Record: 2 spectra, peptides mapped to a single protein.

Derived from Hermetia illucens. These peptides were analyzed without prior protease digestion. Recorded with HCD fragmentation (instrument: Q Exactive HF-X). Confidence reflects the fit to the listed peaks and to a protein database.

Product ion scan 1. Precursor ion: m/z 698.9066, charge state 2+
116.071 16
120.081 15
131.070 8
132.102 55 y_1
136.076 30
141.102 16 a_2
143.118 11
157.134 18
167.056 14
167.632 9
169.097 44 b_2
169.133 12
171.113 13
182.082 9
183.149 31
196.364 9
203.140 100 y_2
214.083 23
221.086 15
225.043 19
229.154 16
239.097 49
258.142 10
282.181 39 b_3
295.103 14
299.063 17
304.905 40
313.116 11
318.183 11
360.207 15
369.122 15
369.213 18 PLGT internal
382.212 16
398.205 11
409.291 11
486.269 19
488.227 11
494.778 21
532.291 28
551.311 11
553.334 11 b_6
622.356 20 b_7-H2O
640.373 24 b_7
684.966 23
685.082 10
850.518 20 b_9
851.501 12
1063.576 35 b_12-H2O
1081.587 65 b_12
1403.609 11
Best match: APLGTLSPLSSGLAL, probability 0.99

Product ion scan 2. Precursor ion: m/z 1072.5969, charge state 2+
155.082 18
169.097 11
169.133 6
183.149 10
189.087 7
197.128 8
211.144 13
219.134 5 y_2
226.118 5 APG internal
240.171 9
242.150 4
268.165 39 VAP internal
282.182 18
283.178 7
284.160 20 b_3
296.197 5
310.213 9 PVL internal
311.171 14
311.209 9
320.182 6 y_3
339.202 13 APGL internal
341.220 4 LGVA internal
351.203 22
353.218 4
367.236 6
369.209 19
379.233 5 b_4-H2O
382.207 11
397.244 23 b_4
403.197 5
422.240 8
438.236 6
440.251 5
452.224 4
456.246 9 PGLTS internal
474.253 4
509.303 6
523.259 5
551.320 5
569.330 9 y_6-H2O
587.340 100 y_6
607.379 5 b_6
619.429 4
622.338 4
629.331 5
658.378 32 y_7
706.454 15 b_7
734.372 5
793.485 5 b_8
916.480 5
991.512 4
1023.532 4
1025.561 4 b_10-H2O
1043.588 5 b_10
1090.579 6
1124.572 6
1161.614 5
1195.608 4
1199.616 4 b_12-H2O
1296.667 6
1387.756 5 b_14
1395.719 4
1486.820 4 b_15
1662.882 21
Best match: SPVLPLVSSYSSLGVAPGLTSI, probability 0.99

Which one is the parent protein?
Uncharacterized protein (HERILL_LOCUS3990, A0A7R8UHR6).

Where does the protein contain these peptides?
SPVLPLVSSYSSLGVAPGLTSI (17-38), APLGTLSPLSSGLAL (50-64).

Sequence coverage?
Covered: 37 of 104 residues = 36%.